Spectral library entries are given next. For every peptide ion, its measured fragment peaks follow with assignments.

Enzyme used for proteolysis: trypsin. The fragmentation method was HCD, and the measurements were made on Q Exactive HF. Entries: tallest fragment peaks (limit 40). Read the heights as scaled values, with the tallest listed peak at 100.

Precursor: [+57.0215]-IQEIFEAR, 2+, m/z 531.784
110.072 18
120.081 71 imm(F)
129.103 27
130.087 12
136.076 35
143.119 99 a1+
147.114 22
157.134 16
158.092 9 y1-NH3+
159.077 9
159.092 20
167.095 16
170.060 11
175.120 38 y1+
185.130 10
185.165 100
188.139 17
189.123 16
201.123 14
204.136 10
213.160 56
215.141 10
219.150 32
227.476 19
233.164 12
246.158 17 y2+
261.159 13
276.158 13
299.172 9 b2+
360.230 16
457.206 12
522.267 17 y4+
603.310 76
635.348 21 y5+
643.312 16
702.376 37
764.394 47 y6+
849.448 52
875.409 21
892.453 43 y7+
How sure: 0.90